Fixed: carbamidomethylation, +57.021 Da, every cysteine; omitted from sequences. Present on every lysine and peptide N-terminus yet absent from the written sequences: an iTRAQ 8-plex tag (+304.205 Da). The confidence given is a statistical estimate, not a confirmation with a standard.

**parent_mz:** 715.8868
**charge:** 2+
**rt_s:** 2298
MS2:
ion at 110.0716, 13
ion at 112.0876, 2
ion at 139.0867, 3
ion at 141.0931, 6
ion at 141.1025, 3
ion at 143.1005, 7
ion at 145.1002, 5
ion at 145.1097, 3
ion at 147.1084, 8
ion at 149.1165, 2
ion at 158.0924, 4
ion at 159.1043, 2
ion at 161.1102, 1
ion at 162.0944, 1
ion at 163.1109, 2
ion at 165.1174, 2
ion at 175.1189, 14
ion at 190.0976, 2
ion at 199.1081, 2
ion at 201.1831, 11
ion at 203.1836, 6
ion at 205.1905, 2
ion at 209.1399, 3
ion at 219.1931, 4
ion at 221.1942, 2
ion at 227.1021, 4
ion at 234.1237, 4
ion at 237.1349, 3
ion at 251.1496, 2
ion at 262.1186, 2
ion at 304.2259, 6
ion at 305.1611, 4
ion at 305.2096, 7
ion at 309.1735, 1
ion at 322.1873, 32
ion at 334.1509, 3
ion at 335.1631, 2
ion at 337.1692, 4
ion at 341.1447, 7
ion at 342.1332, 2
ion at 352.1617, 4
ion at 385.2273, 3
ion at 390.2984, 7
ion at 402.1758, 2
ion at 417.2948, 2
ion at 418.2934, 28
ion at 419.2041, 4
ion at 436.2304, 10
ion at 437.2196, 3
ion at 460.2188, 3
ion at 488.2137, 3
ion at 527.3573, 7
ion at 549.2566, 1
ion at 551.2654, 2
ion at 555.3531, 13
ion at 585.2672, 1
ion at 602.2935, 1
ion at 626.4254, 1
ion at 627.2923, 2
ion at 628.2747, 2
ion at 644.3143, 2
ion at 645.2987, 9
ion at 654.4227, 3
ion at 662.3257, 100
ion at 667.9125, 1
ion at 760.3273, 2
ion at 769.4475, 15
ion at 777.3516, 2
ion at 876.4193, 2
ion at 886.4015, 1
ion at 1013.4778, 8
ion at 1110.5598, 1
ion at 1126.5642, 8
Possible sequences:
1) LHVDPENFR: 0.99
Elemental formula: C57[13C]7H99N18[15N]O18
Bond coverage: 7 of 8
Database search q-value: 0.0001
Peak assignments: 110.0716 (imm H); 112.0876 (imm R-NH3); 158.0924 (y1-NH3); 175.1189 (y1); 199.1081 (internal PE-CO); 209.1399 (internal HV-CO); 227.1021 (internal PE); 234.1237 (internal NF-CO); 237.1349 (internal HV); 262.1186 (internal NF); 305.1611 (y2-NH3); 305.2096 (cleaved tag); 322.1873 (y2); 341.1447 (internal PEN); 352.1617 (internal HVD); 385.2273 (b4++); 390.2984 (a1); 418.2934 (b1); 419.2041 (y3-NH3); 436.2304 (y3); 488.2137 (internal PENF); 527.3573 (a2); 555.3531 (b2); 626.4254 (a3); 644.3143 (y5-H2O); 645.2987 (y5-NH3); 654.4227 (b3); 662.3257 (y5); 760.3273 (y6-NH3); 769.4475 (b4); 777.3516 (y6); 876.4193 (y7); 1013.4778 (y8)

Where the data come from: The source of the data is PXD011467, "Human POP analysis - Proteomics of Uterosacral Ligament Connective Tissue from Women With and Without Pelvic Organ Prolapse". Material from Homo sapiens was analysed. Experimental condition: material: uterosacral ligament connective tissue. Proteins were proteolysed with trypsin. Instrument used: Q Exactive.